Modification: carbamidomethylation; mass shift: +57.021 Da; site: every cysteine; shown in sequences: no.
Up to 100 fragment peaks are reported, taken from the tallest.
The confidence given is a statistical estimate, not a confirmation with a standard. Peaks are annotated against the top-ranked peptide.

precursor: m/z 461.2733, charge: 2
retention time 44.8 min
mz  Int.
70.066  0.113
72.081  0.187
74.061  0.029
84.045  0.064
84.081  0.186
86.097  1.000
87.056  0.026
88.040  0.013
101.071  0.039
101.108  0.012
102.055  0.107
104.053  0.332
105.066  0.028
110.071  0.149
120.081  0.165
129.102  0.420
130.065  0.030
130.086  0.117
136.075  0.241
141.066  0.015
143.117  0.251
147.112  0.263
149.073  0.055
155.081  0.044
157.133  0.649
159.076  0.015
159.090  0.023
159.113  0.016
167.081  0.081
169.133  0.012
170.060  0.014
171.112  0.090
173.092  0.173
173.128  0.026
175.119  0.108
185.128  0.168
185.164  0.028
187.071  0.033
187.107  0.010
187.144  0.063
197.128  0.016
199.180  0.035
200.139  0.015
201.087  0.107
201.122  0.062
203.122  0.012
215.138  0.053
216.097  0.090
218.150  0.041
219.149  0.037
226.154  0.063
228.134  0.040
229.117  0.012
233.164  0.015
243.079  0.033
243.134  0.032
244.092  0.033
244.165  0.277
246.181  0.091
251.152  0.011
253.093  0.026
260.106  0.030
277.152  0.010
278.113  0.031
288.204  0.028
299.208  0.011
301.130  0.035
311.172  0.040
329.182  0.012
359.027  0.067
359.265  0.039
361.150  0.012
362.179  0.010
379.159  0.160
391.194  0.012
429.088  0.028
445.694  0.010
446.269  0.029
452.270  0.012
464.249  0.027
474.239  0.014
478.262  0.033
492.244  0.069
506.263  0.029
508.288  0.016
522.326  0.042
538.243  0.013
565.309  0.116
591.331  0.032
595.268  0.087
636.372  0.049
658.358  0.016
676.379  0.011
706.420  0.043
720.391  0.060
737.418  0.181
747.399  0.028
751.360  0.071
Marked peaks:
| m/z | ion |
|---|---|
| 147.112 | y1+ |
| 246.181 | y2+ |
| 359.265 | y3+ |
| 522.326 | y4+ |
| 636.372 | y5+ |
| 737.418 | y6+ |
| 185.128 | b2+ |
| 129.102 | y1-H2O+ |
| 130.086 | y1-NH3+ |
| 720.391 | y6-NH3+ |
| 658.358 | b6-H2O+ |
| 157.133 | a2+ |
| 452.270 | precursor-H2O++ |
| 311.172 | internal LTN-H2O |
| 329.182 | internal LTN |
| 361.150 | internal TNY-H2O |
| 379.159 | internal TNY |
| 492.244 | internal LTNY |
| 72.081 | V immonium |
| 74.061 | T immonium |
| 84.081 | K-NH3 immonium |
| 86.097 | L/I immonium |
| 87.056 | N immonium |
| 101.108 | K immonium |
| 136.075 | Y immonium |
Peptide matches:
#1 ALTNYIVK, 99%
PTMs: none | Chemical formula: C43H72N10O12 | Precursor mass error: -1.2 ppm | Share of listed intensity explained: 51% | Bonds covered: 6 of 7 | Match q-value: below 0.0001

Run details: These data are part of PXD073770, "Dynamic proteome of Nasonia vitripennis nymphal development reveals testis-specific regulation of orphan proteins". Material from Nasonia vitripennis was analysed. Digest: trypsin. Tandem mass spectra were obtained on Q Exactive HF.